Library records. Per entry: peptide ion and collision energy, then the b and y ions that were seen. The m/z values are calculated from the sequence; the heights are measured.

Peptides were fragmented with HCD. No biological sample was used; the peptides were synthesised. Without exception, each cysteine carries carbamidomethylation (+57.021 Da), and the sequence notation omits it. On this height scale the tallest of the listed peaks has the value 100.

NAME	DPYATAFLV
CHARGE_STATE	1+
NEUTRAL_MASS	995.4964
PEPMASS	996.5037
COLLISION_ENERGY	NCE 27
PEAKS
213.087 -> I=3 <b2> | 231.170 -> I=2 <y2> | 376.150 -> I=15 <b3> |
378.239 -> I=3 <y3> | 447.187 -> I=26 <b4> | 548.235 -> I=30 <b5> |
550.324 -> I=4 <y5> | 619.272 -> I=60 <b6> | 621.361 -> I=2 <y6> |
766.341 -> I=100 <b7> | 784.424 -> I=1 <y7> | 879.425 -> I=54 <b8>

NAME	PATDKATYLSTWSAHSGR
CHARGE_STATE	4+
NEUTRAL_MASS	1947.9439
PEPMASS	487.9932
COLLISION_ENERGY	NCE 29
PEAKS
169.097 -> I=92 <b2> | 175.119 -> I=13 <y1> | 228.619 -> I=22 <y4^2+> |
232.140 -> I=7 <y2> | 264.138 -> I=7 <y5^2+> | 270.145 -> I=8 <b3> |
292.656 -> I=8 <b6^2+> | 307.654 -> I=18 <y6^2+> | 319.172 -> I=40 <y3> |
343.179 -> I=11 <b7^2+> | 385.172 -> I=14 <b4> | 400.694 -> I=36 <y7^2+> |
422.207 -> I=4 <y11^3+> | 424.711 -> I=14 <b8^2+> | 451.217 -> I=42 <y8^2+> |
456.231 -> I=52 <y4> | 481.253 -> I=13 <b9^2+> | 494.733 -> I=100 <y9^2+> |
513.267 -> I=14 <b5> | 522.267 -> I=14 <y14^3+> | 527.268 -> I=37 <y5> |
544.267 -> I=5 <b15^3+> | 551.275 -> I=61 <y10^2+> | 575.293 -> I=5 <b11^2+> |
584.304 -> I=15 <b6> | 594.292 -> I=43 <y16^3+> | 614.300 -> I=64 <y6> |
617.971 -> I=54 <y17^3+> | 632.807 -> I=30 <y11^2+> | 685.352 -> I=8 <b7> |
718.849 -> I=7 <y13^2+> | 800.380 -> I=20 <y7> | 848.415 -> I=11 <b8> |
988.460 -> I=8 <y9>

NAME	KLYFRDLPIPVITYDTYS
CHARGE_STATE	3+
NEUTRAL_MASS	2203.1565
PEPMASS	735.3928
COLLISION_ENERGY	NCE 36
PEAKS
106.050 -> I=24 <y1> | 242.186 -> I=9 <b2> | 269.113 -> I=75 <y2> |
370.161 -> I=3 <y3> | 405.250 -> I=3 <b3> | 468.769 -> I=13 <b7^2+> |
485.188 -> I=1 <y4> | 517.295 -> I=42 <b8^2+> | 552.318 -> I=2 <b4> |
573.837 -> I=62 <b9^2+> | 622.364 -> I=43 <b10^2+> | 671.898 -> I=100 <b11^2+> |
728.440 -> I=40 <b12^2+> | 778.964 -> I=27 <b13^2+> | 823.446 -> I=8 <b6> |
860.495 -> I=2 <b14^2+> | 918.009 -> I=11 <b15^2+> | 936.530 -> I=15 <b7> |
968.533 -> I=5 <b16^2+> | 1033.583 -> I=3 <b8> | 1146.667 -> I=53 <b9> |
1342.788 -> I=3 <b11>

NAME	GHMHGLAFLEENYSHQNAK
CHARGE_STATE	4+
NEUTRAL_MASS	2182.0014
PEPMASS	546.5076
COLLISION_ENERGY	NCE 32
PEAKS
147.113 -> I=29 <y1> | 195.088 -> I=24 <b2> | 218.150 -> I=17 <y2> |
232.097 -> I=32 <b4^2+> | 260.608 -> I=45 <b5^2+> | 299.159 -> I=6 <y5^2+> |
317.150 -> I=77 <b6^2+> | 326.128 -> I=18 <b3> | 332.193 -> I=31 <y3> |
342.675 -> I=15 <y6^2+> | 352.668 -> I=100 <b7^2+> | 424.206 -> I=14 <y7^2+> |
426.203 -> I=60 <b8^2+> | 460.251 -> I=31 <y4> | 463.187 -> I=21 <b4> |
481.228 -> I=19 <y8^2+> | 482.745 -> I=24 <b9^2+> | 520.208 -> I=67 <b5> |
545.749 -> I=31 <y9^2+> | 597.310 -> I=49 <y5> | 610.271 -> I=82 <y10^2+> |
611.787 -> I=15 <b11^2+> | 633.293 -> I=45 <b6> | 666.813 -> I=88 <y11^2+> |
668.809 -> I=6 <b12^2+> | 684.342 -> I=68 <y6> | 704.330 -> I=98 <b7> |
740.347 -> I=46 <y12^2+> | 775.865 -> I=29 <y13^2+> | 847.406 -> I=39 <y7> |
851.398 -> I=57 <b8> | 961.449 -> I=29 <y8> | 964.482 -> I=6 <b9> |
1090.491 -> I=29 <y9> | 1219.534 -> I=16 <y10>

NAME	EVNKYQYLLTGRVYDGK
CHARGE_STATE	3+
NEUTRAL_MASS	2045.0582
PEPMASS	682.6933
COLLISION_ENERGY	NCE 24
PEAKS
147.113 -> I=9 <y1> | 204.134 -> I=100 <y2> | 229.118 -> I=9 <b2> |
319.161 -> I=5 <y3> | 343.161 -> I=4 <b3> | 381.693 -> I=1 <b6^2+> |
397.711 -> I=2 <y7^2+> | 448.235 -> I=6 <y8^2+> | 463.224 -> I=6 <b7^2+> |
471.256 -> I=3 <b4> | 482.225 -> I=2 <y4> | 504.777 -> I=8 <y9^2+> |
519.766 -> I=4 <b8^2+> | 561.319 -> I=3 <y10^2+> | 576.308 -> I=2 <b9^2+> |
581.293 -> I=1 <y5> | 626.832 -> I=1 <b10^2+> | 634.320 -> I=5 <b5> |
642.851 -> I=6 <y11^2+> | 706.880 -> I=16 <y12^2+> | 733.394 -> I=2 <b12^2+> |
762.378 -> I=4 <b6> | 782.928 -> I=3 <b13^2+> | 788.412 -> I=38 <y13^2+> |
794.416 -> I=6 <y7> | 852.459 -> I=14 <y14^2+> | 864.459 -> I=4 <b14^2+> |
895.463 -> I=15 <y8> | 909.481 -> I=29 <y15^2+> | 921.973 -> I=99 <b15^2+> |
925.441 -> I=7 <b7> | 950.484 -> I=7 <b16^2+> | 959.015 -> I=2 <y16^2+> |
1008.547 -> I=10 <y9> | 1038.526 -> I=5 <b8> | 1121.631 -> I=2 <y10>